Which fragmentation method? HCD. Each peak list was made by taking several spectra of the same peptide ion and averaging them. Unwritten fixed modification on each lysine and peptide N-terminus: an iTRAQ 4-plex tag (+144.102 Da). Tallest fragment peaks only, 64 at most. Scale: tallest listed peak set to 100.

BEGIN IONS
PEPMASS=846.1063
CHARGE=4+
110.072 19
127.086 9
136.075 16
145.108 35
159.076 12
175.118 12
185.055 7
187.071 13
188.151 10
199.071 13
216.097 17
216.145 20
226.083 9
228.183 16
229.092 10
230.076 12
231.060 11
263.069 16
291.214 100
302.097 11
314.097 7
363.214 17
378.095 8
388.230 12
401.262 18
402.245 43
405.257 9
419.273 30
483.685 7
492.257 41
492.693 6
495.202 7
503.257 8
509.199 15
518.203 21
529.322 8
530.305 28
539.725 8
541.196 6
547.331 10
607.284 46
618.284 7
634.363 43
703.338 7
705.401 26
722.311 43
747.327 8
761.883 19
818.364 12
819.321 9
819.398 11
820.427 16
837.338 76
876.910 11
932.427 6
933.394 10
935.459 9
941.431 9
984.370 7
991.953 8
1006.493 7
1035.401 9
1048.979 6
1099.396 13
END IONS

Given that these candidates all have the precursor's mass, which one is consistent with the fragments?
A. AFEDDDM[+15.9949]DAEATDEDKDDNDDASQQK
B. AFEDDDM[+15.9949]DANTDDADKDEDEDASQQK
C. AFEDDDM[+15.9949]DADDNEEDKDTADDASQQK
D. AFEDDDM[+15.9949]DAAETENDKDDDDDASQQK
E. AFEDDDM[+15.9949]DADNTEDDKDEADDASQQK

Result: E, AFEDDDM[+15.9949]DADNTEDDKDEADDASQQK. b and y ion matches: 15 for A, 15 for B, 17 for C, 15 for D and 22 for E.

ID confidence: secure
Assignments: 291.214 is y1 | 837.338 is b6 | 607.284 is b4 | 634.363 is y4 | 722.311 is b5 | 402.245 is y2-NH3 | 492.257 is b3 | 145.108 is tag ion | 419.273 is y2 | 530.305 is y3-NH3 | 705.401 is y5 | 216.145 is b1 | 761.883 is y11²⁺ | 401.262 is y2-H2O | 216.097 is int. NT | 363.214 is b2 | 820.427 is y6 | 263.069 is int. DM[+15.9949] | 187.071 is int. DA | 1099.396 is b8 | 388.230 is int. DK | 159.076 is int. AS | 230.076 is int. DN | 819.398 is y12²⁺ | 302.097 is int. DAD | 231.060 is int. DD | 876.910 is y13²⁺ | 547.331 is y3 | 188.151 is a1 | 935.459 is y7 | 941.431 is y14²⁺ | 1035.401 is b8-CH4SO | 819.321 is b6-H2O | 378.095 is int. DDM[+15.9949] | 991.953 is y15²⁺ | 529.322 is y3-H2O | 503.257 is int. DDK | 984.370 is b7 | 618.284 is int. DDKD | 1006.493 is y8 | 1048.979 is y16²⁺ | 932.427 is y14-H2O²⁺